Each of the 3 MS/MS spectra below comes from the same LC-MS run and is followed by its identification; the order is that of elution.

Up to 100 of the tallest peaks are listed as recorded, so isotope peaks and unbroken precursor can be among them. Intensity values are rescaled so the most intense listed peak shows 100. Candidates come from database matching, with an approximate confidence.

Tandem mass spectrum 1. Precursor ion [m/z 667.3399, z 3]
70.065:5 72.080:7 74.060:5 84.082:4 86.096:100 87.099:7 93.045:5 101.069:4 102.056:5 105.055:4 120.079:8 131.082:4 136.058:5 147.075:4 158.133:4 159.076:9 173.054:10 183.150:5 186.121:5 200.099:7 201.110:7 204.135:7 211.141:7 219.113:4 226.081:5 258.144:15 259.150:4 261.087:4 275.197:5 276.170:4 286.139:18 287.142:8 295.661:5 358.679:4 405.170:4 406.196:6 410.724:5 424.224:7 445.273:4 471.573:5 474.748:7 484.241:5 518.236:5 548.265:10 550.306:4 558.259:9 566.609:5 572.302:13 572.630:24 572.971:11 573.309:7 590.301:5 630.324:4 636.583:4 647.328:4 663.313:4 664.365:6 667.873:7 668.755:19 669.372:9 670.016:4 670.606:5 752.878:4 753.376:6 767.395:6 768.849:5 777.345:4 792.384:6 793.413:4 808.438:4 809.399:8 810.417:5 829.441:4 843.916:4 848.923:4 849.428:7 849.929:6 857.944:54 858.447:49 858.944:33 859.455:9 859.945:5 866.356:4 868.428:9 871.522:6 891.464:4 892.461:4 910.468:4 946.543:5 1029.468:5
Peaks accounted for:
  74.060 y1²⁺
  204.135 y2
  406.196 y4
  767.395 y7
  868.428 y8
  752.878 y14²⁺
  809.399 y15²⁺
  857.944 y16²⁺
  173.054 b2
  286.139 b3
  630.324 y12-NH3²⁺
  848.923 y16-H2O²⁺
  849.428 y16-NH3²⁺
  258.144 a3
  131.082 int SA-CO
  159.076 int SA
  70.065 immonium P
  84.082 immonium K-NH3
  86.096 immonium L/I
  120.079 immonium F
  87.099 immonium L/I M+1
  259.150 a3 M+1
  287.142 b3 M+1
  753.376 y14²⁺ M+1
  849.929 y16-NH3²⁺ M+1
  858.447 y16²⁺ M+1
  858.944 y16²⁺ M+2
Peptide: DGLPINNHSALTFTLSDGK
Conf.: very strong
PTMs: none
Elemental formula: C87H138N24O30
Protein's organism: Pseudomonas putida
Stretches of unproven order: D1-G2, N6-L11, F13-L15, S16-D17

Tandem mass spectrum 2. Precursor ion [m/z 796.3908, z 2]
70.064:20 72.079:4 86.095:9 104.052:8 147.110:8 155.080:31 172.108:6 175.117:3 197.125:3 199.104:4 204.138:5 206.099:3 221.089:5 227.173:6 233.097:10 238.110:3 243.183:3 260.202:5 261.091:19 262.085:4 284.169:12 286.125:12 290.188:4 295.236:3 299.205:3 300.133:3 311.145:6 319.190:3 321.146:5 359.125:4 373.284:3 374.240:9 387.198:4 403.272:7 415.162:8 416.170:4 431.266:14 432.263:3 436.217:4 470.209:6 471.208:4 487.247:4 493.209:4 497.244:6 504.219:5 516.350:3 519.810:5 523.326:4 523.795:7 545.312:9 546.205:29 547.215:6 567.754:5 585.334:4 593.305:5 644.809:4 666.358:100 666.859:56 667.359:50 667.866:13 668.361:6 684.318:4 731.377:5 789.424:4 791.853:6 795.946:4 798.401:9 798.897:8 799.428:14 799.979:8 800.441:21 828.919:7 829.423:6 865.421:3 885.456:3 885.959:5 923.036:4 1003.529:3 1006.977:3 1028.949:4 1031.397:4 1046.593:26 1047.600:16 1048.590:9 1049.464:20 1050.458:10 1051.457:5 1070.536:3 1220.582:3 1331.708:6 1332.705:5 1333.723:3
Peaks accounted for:
  147.110 y1
  260.202 y2
  373.284 y3
  1046.593 y9
  523.795 y9²⁺
  1331.708 y12
  666.358 y12²⁺
  261.091 b2
  415.162 b4
  546.205 b5
  233.097 a2
  155.080 int PG
  286.125 int PGM
  70.064 immonium P
  72.079 immonium V
  86.095 immonium L/I
  104.052 immonium M
  666.859 y12²⁺ M+1
  667.359 y12²⁺ M+2
  667.866 y12²⁺ M+3
  1047.600 y9 M+1
  1332.705 y12 M+1
Peptide: MEPGMPESFNVLIK
Conf.: strong
PTMs: none
Elemental formula: C71H114N16O21S2
Protein's organism: Pseudomonas putida
Stretches of unproven order: M1-E2, P3-G4, P6-V11

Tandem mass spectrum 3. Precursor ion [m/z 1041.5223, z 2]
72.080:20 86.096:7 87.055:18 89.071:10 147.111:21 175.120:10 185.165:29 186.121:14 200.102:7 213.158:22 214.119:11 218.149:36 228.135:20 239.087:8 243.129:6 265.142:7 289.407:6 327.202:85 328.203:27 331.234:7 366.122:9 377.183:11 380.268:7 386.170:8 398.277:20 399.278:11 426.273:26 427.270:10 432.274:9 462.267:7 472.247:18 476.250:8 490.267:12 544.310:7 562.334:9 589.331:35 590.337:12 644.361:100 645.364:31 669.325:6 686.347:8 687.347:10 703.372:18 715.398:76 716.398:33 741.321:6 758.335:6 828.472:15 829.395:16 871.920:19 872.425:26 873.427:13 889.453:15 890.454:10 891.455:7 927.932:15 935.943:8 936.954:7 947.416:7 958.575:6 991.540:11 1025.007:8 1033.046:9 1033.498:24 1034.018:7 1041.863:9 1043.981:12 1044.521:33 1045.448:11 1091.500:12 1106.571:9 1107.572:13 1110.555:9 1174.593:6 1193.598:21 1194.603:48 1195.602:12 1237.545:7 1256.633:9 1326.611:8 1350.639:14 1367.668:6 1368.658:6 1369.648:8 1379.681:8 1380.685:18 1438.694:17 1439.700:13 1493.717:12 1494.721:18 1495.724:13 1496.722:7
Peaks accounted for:
  147.111 y1
  218.149 y2
  331.234 y3
  432.274 y4
  644.361 y6
  715.398 y7
  828.472 y8
  991.540 y9
  1106.571 y10
  1193.598 y11
  1379.681 y12
  1493.717 y13
  213.158 b2
  327.202 b3
  426.273 b4
  589.331 b5
  703.372 b6
  889.453 b7
  1091.500 b9
  1367.668 b11
  1438.694 b12
  686.347 b6-NH3
  872.425 b7-NH3
  1237.545 b10-NH3
  1350.639 b11-NH3
  185.165 a2
  398.277 a4
  186.121 int NV-CO
  214.119 int NV
  228.135 int LN
  377.183 int NVY
  490.267 int LNVY
  72.080 immonium V
  86.096 immonium L/I
  87.055 immonium N
  328.203 b3 M+1
  399.278 a4 M+1
  590.337 b5 M+1
  645.364 y6 M+1
  716.398 y7 M+1
  873.427 b7-NH3 M+1
  890.454 b7 M+1
  891.455 b7 M+2
  1107.572 y10 M+1
  1439.700 b12 M+1
  1494.721 y13 M+1
  1495.724 y13 M+2
  1496.722 y13 M+3
Peptide: VLNVYNWSDYIAPDTIAK
Conf.: very strong
PTMs: none
Elemental formula: C97H144N22O29
Protein's organism: Pseudomonas putida
Stretches of unproven order: V1-L2, P13-D14

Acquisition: This sample is of Pseudomonas putida KT2440 origin. Cell pellet proteins extracted, quantified by BioRad DC assay, reduced, alkylated, trypsin digested; 20 ug peptides analysed on Agilent 1290 UHPLC coupled to 6550 iFunnel Q-TOF. Experimental condition: strain: KT2440; material: cell pellet; time: 10 hours. The peptides come from proteins digested with trypsin. The spectra were recorded on 6550 iFunnel Q-TOF LC/MS.